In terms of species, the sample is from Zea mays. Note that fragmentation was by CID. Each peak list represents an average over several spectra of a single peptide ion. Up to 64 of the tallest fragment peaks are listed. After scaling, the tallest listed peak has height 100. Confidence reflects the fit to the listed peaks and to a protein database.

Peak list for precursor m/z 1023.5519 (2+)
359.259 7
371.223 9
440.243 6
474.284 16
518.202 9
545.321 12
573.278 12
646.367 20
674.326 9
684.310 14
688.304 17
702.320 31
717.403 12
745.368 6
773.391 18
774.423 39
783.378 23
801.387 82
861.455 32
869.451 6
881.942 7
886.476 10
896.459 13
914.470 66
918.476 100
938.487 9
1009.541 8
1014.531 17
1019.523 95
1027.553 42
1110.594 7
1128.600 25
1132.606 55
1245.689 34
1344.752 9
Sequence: GLLSSDEVLLTGSGATADLVK (99%)
Elemental formula: C88H152N22O33
Monoisotopic mass: 2045.0892 Da
Explained intensity: 96%
Cleavages seen: 16 of 20
Peak assignments:
359.259,y3
474.284,y4
545.321,y5
646.367,y6
717.403,y7
774.423,y8
861.455,y9
918.476,y10
1019.523,y11
1132.606,y12
1245.689,y13
1344.752,y14
881.942,y18^2
938.487,y19^2
371.223,b4
573.278,b6
702.320,b7
801.387,b8
914.470,b9
1027.553,b10
1128.600,b11
440.243,b5-H2O
684.310,b7-H2O
783.378,b8-H2O
896.459,b9-H2O
1009.541,b10-H2O
1110.594,b11-H2O
674.326,a7
773.391,a8
886.476,a9
1014.531,prec-H2O^2